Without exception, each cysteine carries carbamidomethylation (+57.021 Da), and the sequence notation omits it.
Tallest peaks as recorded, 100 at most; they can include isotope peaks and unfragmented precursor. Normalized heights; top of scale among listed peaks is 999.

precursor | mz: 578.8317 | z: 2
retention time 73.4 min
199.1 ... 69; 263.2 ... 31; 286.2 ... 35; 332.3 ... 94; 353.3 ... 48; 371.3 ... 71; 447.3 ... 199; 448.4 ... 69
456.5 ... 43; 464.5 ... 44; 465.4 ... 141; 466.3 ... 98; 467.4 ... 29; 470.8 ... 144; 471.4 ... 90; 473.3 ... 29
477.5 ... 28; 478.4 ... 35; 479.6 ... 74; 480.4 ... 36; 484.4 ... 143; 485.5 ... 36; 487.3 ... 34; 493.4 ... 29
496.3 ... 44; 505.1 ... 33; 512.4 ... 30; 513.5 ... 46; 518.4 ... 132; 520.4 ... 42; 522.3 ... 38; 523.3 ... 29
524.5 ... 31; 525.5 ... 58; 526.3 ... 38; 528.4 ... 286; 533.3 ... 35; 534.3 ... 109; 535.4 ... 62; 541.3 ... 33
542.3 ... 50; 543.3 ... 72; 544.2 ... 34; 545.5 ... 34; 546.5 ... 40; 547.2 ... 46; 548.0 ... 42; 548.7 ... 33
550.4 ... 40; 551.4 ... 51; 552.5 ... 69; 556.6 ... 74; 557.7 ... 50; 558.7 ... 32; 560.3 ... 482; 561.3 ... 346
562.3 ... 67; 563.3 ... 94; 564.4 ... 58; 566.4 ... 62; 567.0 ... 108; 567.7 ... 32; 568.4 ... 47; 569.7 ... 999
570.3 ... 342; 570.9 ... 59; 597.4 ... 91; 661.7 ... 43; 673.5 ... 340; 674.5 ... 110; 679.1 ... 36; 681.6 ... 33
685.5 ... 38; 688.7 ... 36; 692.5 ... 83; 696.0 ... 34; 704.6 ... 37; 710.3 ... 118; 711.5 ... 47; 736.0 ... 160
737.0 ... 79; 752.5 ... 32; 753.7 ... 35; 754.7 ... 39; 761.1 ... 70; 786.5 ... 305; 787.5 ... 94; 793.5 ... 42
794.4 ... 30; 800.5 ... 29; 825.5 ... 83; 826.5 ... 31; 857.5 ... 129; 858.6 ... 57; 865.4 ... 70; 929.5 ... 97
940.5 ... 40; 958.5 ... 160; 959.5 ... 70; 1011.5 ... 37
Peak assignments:
  332.3 y3 +ANK
  447.3 y4 +D
  560.3 y5 +L
  673.5 y6 +L
  786.5 y7 +L
  857.5 y8 +A
  958.5 y9 +T
  528.4 y10++ +P
  199.1 b2 +TP
  371.3 b4 +TA
  484.4 b5 +L
  597.4 b6 +L
  710.3 b7 +L
  825.5 b8 +D
  543.3 y5-NH3
  470.8 y9-H2O++
  353.3 b4-H2O
  692.5 b7-H2O
  569.7 p-H2O++
  448.4 y4 iso1
  485.5 b5 iso1
  544.2 y5-NH3 iso1
  674.5 y6 iso1
  711.5 b7 iso1
  787.5 y7 iso1
  826.5 b8 iso1
  858.6 y8 iso1
  959.5 y9 iso1
Ranked matches:
- TPTALLLDANK | near certain, 99%
PTMs: none
Formula: C51H89N13O17
Monoisotopic mass: 1155.6499 Da
Precursor error: -0.9 ppm
Share of listed intensity explained: 51%
Bond coverage: 8 of 10
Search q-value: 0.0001
Measured neutral mass: 1155.649 Da
Order not fixed by the main ion series: A9-K11

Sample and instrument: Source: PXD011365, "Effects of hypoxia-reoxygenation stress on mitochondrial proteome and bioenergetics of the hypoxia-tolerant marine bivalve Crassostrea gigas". organism=Magallana gigas. Protease: trypsin. For these spectra the fragmentation method was CID. The fragment scans are low resolution (about ±0.5 m/z).